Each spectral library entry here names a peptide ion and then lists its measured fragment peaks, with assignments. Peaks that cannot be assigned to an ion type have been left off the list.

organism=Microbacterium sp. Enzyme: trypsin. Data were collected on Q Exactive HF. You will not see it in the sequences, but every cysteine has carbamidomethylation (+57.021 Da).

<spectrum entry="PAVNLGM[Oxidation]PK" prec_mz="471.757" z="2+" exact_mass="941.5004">
<peak_list>
<p mass_to_charge="70.066" i="100" label="imm. P"/>
<p mass_to_charge="72.081" i="11" label="imm. V"/>
<p mass_to_charge="84.081" i="17" label="imm. K-NH3"/>
<p mass_to_charge="86.097" i="60" label="imm. L/I"/>
<p mass_to_charge="129.102" i="20" label="y1-H2O"/>
<p mass_to_charge="141.102" i="42" label="a2"/>
<p mass_to_charge="169.097" i="79" label="b2"/>
<p mass_to_charge="244.166" i="11" label="y2"/>
<p mass_to_charge="448.221" i="12" label="y4"/>
<p mass_to_charge="561.301" i="17" label="y5"/>
<p mass_to_charge="675.354" i="13" label="y6"/>
</peak_list>
</spectrum>
Estimated confidence: 99%